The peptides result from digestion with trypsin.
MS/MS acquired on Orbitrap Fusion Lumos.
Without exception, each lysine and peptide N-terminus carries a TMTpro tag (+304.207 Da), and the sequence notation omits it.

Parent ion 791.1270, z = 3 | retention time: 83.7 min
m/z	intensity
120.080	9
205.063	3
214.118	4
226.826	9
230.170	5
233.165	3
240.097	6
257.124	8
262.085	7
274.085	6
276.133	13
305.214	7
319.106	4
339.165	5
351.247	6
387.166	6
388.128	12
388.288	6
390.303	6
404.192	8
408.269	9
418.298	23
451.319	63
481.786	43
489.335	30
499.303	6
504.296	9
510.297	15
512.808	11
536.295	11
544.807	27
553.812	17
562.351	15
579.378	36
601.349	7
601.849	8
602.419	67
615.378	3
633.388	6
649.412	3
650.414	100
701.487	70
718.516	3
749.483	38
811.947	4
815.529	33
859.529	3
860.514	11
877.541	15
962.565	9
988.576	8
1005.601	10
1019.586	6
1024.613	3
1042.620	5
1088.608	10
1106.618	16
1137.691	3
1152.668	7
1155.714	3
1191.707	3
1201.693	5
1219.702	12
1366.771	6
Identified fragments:
451.32: y1
579.38: y2
650.41: y3
749.48: y4
877.54: y5
1005.60: y6
1152.67: y7
418.30: b1
489.34: b2
602.42: b3
701.49: b4
815.53: b5
962.57: b6
1019.59: b7
1106.62: b8
1219.70: b9
1366.77: b10
562.35: y2-NH3
860.51: y5-NH3
988.58: y6-NH3
1042.62: b8-CH4SO
1088.61: b8-H2O
1201.69: b9-H2O
390.30: a1
1191.71: a9
205.06: internal M[Oxidation]G
214.12: internal VN
257.12: internal QQ
262.09: internal NM[Oxidation]
276.13: internal FQ
319.11: internal NM[Oxidation]G
404.19: internal FQQ
120.08: immonium F
305.21: cleaved tag
Best hit: IAIVNM[Oxidation]GSLFQQVAQK (almost certain, 99%)
Formula: C94[13C]14H181N23[15N]4O29S
Calculated monoisotopic mass: 2370.3590 Da
Precursor error: +0.1 ppm
Explained intensity: 72%